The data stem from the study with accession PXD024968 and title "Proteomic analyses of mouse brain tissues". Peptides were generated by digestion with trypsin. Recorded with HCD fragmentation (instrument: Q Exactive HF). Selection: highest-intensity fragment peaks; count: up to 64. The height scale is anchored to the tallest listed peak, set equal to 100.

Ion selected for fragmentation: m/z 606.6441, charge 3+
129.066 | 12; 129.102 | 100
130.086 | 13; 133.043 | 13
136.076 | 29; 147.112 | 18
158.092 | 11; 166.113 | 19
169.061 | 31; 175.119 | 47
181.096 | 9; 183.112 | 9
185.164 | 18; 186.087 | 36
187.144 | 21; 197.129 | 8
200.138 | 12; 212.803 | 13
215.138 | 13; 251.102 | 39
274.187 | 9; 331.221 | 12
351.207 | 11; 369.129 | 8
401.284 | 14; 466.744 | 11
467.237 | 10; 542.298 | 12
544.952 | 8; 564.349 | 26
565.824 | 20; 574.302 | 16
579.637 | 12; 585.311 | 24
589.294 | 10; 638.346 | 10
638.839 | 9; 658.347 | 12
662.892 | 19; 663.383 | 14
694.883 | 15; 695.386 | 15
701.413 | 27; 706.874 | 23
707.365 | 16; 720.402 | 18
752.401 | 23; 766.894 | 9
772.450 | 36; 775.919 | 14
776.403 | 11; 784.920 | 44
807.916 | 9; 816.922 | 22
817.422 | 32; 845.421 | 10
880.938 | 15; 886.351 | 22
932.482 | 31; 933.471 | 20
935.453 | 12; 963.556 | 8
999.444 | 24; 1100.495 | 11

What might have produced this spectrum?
{"GQEDLKEQLAM(+15.99)VERR": "99%"}

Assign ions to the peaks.
a2 158.092, y2^2 166.113, b2-NH3 169.061, y1 175.119, b2 186.087, y2 331.221, y4-NH3 542.298, y13^3 544.952, y9^2 574.302, p-CH4SO^3 585.311, y10^2 638.346, y11-CH4SO^2 662.892, y11^2 694.883, y11^2 13C 695.386, y12-CH4SO^2 720.402, y12^2 752.401, y13-CH4SO^2 784.920, y13-H2O^2 807.916, y13^2 816.922, y13^2 13C 817.422, y14^2 880.938
Probably mixed in: DYC(+57.02)AHYLIR/2 at m/z 605.79, with y3 401.284, y4 564.349, y5 701.413, y6 772.450, y7 932.482